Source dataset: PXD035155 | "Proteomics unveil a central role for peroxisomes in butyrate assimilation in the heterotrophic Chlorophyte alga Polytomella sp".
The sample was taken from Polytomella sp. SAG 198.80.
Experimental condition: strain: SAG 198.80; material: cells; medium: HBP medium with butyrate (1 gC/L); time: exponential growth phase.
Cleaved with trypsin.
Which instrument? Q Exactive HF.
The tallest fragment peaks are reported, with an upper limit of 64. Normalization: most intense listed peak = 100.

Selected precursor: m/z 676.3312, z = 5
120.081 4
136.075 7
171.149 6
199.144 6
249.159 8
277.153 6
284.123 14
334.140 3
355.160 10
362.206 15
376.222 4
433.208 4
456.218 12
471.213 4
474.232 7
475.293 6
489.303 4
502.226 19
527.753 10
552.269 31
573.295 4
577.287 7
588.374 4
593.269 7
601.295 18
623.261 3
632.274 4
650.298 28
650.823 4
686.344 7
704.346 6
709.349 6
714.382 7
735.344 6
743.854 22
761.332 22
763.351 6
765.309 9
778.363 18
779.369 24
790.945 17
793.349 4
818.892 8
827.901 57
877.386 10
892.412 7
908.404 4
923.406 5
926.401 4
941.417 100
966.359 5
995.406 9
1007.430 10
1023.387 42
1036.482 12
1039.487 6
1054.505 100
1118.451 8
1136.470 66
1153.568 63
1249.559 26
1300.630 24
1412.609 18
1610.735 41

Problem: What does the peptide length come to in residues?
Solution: 30 amino acid residues.

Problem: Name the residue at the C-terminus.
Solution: That is lysine (K).

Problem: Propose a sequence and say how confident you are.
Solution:
1. VVYLLGSDDFKDEEIPADAFVIYQGHHGDK - 0.99

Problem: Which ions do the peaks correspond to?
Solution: imm. F at 120.081, imm. Y at 136.075, a2 at 171.149, b2 at 199.144, int. YL-CO at 249.159, int. YL at 277.153, int. PAD at 284.123, int. DAF at 334.140, int. PADA at 355.160, b3 at 362.206, int. VYL at 376.222, int. DAFV at 433.208, y4 at 456.218, y8^2 at 471.213, b4 at 475.293, int. VYLL at 489.303, int. PADAF at 502.226, y9^2 at 527.753, y15^3 at 552.269, y10^2 at 577.287, b5 at 588.374, y5 at 593.269, int. PADAFV at 601.295, y6 at 650.298, y11^2 at 650.823, y12^2 at 686.344, y13-NH3^2 at 735.344, y13^2 at 743.854, y7-NH3 at 761.332, y7 at 778.363, y14^2 at 779.369, y15-H2O^2 at 818.892, y15^2 at 827.901, y8-H2O at 923.406, y8 at 941.417, y9-H2O at 1036.482, b19^2 at 1039.487, y9 at 1054.505, y10 at 1153.568, y11 at 1300.630, b14 at 1610.735

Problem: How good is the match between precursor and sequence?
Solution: Theory gives m/z 676.3323; the error is then -1.6 ppm.